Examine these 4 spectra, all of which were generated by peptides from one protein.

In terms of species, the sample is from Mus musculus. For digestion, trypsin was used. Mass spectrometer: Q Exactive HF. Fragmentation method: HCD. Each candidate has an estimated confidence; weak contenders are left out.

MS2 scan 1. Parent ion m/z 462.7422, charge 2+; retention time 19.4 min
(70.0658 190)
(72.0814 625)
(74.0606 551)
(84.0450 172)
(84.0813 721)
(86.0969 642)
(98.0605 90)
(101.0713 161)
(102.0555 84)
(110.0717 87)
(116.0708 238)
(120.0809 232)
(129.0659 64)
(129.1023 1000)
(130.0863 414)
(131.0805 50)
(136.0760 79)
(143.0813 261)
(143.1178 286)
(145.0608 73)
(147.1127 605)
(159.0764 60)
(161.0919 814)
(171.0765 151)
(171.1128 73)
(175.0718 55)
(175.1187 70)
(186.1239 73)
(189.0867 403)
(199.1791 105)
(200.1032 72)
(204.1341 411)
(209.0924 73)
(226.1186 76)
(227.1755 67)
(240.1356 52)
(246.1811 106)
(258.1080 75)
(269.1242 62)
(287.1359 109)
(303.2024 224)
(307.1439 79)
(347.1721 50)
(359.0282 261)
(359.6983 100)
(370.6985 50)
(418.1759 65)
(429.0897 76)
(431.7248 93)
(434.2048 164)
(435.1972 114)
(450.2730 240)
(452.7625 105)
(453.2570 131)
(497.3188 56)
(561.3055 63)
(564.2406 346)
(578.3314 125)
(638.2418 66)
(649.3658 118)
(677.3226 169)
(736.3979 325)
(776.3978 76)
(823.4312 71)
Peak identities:
  147.1127 y1
  204.1341 y2
  303.2024 y3
  450.2730 y4
  578.3314 y5
  649.3658 y6
  736.3979 y7
  823.4312 y8
  189.0867 b2
  129.1023 y1-H2O
  130.0863 y1-NH3
  186.1239 y2-H2O
  561.3055 y5-NH3
  359.6983 y7-H2O^2
  171.0765 b2-H2O
  258.1080 b3-H2O
  74.0606 a1
  161.0919 a2
  131.0805 SA-CO internal
  159.0764 SA internal
  175.0718 SS internal
  200.1032 AQ internal
  269.1242 SAQ-H2O internal
  287.1359 SAQ internal
  347.1721 AQF internal
  434.2048 SAQF internal
  72.0814 imm(V)
  84.0450 imm(Q-NH3)
  84.0813 imm(K-NH3)
  101.0713 imm(Q)
  120.0809 imm(F)
Peptide: TSSAQFVGK, 99%
Likely co-fragmented peptide: RYDEIVK, 2+, precursor 461.75. Ions: y2 246.1811, b3 435.1972, b4 564.2406, b5 677.3226, b6 776.3978

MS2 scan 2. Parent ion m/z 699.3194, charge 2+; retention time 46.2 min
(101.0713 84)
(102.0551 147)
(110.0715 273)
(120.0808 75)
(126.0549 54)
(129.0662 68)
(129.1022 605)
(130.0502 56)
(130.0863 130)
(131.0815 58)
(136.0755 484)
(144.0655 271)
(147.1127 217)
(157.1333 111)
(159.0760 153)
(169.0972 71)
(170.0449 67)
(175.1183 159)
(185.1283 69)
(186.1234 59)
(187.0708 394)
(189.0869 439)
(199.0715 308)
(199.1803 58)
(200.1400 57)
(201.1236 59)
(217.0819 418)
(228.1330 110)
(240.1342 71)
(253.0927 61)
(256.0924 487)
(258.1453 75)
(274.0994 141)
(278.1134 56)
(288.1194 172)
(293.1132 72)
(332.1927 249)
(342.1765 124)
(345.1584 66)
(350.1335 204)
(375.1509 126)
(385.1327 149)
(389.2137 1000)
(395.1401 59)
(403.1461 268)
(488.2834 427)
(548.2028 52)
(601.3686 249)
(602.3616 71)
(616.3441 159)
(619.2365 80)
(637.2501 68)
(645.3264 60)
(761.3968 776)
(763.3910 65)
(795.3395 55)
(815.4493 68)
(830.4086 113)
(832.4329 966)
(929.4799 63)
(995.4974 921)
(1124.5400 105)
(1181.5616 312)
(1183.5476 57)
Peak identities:
  147.1127 y1
  332.1927 y3
  389.2137 y4
  488.2834 y5
  601.3686 y6
  761.3968 y7
  832.4329 y8
  995.4974 y9
  1124.5400 y10
  1181.5616 y11
  217.0819 b2
  403.1461 b4
  637.2501 b6
  129.1022 y1-H2O
  130.0863 y1-NH3
  258.1453 y2-NH3
  199.0715 b2-H2O
  256.0924 b3-H2O
  385.1327 b4-H2O
  548.2028 b5-H2O
  619.2365 b6-H2O
  189.0869 a2
  375.1509 a4
  131.0815 TG-CO internal
  159.0760 TG internal
  187.0708 GE internal
  288.1194 TGE internal
  293.1132 EY internal
  342.1765 VGGQ internal
  345.1584 AC(+57.02)L internal
  350.1335 GEY internal
  395.1401 YAC(+57.02) internal
  101.0713 imm(Q)
  102.0551 imm(E)
  136.0755 imm(Y)
Peptide: DTGEYAC(+57.02)LVGGQK, 99%

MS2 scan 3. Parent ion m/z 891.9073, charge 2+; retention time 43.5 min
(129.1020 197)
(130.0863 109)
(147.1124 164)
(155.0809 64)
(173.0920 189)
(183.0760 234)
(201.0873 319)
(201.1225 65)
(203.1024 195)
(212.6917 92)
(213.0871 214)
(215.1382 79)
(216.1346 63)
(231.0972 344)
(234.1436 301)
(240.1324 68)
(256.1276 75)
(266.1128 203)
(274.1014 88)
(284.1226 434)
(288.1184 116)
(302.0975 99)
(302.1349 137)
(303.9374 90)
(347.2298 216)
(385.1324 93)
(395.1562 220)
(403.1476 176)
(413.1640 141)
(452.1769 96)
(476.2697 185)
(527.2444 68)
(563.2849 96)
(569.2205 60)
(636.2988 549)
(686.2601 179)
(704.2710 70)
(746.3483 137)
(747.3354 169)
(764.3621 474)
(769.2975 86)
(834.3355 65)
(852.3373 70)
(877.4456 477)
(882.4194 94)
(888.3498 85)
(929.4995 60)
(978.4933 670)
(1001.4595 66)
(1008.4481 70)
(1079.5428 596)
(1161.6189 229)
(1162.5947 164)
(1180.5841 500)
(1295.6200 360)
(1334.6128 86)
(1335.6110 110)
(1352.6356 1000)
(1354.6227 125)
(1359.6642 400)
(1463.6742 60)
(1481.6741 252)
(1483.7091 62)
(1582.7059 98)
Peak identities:
  147.1124 y1
  234.1436 y2
  347.2298 y3
  476.2697 y4
  636.2988 y5
  764.3621 y6
  877.4456 y7
  978.4933 y8
  1079.5428 y9
  1180.5841 y10
  1295.6200 y11
  1352.6356 y12
  1481.6741 y13
  1582.7059 y14
  201.0873 b2
  302.1349 b3
  704.2710 b7
  129.1020 y1-H2O
  130.0863 y1-NH3
  216.1346 y2-H2O
  746.3483 y6-H2O
  747.3354 y6-NH3
  1162.5947 y10-H2O
  1334.6128 y12-H2O
  1335.6110 y12-NH3
  1463.6742 y13-H2O
  183.0760 b2-H2O
  284.1226 b3-H2O
  413.1640 b4-H2O
  686.2601 b7-H2O
  888.3498 b9-H2O
  1001.4595 b10-H2O
  173.0920 a2
  201.1225 LS internal
  203.1024 TT internal
  213.0871 TE-H2O internal
  215.1382 TL internal
  231.0972 TE internal
  274.1014 GDT internal
  288.1184 TEG internal
  302.0975 EGD internal
  403.1476 TEGD internal
Peptide: EATEGDTTTLQC(+57.02)ELSK, 99%

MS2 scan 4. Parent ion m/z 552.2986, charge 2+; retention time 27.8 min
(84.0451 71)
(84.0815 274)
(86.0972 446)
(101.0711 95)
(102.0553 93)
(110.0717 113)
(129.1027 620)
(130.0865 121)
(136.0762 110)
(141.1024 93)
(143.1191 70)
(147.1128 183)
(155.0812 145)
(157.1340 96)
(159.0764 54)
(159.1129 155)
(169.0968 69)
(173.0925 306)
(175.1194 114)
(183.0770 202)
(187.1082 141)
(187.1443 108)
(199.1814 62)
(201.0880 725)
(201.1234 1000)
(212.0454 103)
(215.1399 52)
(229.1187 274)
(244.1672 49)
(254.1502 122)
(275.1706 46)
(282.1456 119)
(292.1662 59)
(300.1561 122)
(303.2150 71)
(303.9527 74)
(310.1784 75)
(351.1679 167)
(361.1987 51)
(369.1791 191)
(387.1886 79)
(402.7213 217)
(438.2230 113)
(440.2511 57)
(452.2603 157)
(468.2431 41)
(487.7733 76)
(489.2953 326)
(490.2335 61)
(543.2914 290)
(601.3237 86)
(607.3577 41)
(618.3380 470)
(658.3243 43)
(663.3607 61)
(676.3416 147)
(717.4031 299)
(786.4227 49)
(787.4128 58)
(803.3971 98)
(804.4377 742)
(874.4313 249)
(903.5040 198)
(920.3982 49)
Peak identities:
  147.1128 y1
  303.2150 y2
  489.2953 y3
  618.3380 y4
  717.4031 y5
  804.4377 y6
  402.7213 y6^2
  903.5040 y7
  452.2603 y7^2
  487.7733 y8^2
  201.0880 b2
  300.1561 b3
  387.1886 b4
  129.1027 y1-H2O
  130.0865 y1-NH3
  786.4227 y6-H2O
  787.4128 y6-NH3
  183.0770 b2-H2O
  282.1456 b3-H2O
  369.1791 b4-H2O
  468.2431 b5-H2O
  102.0553 a1
  173.0925 a2
  543.2914 p-H2O^2
  159.1129 VS-CO internal
  169.0968 VS-H2O internal
  187.1082 VS internal
  201.1234 VE-CO internal
  229.1187 VE internal
  84.0451 imm(E-H2O)
  84.0815 imm(K-NH3)
Peptide: EAVSVEWRK, 90%

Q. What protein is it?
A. Obscurin (Obscn, A2AAJ9).